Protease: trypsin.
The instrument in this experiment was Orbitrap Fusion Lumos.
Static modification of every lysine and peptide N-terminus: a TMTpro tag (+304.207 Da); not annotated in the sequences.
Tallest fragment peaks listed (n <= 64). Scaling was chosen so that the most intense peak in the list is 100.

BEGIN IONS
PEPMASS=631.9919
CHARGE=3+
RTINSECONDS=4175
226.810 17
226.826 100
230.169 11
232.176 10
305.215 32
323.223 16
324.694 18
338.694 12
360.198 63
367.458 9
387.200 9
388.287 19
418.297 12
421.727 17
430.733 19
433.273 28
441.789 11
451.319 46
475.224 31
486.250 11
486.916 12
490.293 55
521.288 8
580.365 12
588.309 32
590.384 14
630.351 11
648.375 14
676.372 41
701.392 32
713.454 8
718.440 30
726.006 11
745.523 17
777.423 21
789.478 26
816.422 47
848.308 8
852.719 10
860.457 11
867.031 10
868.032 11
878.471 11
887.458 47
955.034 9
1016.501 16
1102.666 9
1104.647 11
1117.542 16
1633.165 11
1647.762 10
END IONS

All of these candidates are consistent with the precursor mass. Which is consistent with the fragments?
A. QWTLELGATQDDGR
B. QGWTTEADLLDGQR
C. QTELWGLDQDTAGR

B, i.e. QGWTTEADLLDGQR.

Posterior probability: 99%
Marked peaks:
y3	360.198
y4	475.224
y5	588.309
y6	701.392
y7	816.422
y8	887.458
y9	1016.501
y10	1117.542
b1	433.273
b2	490.293
b3	676.372
b4	777.423
b5	878.471
b5-18	860.457
a3	648.375
tag ion	305.215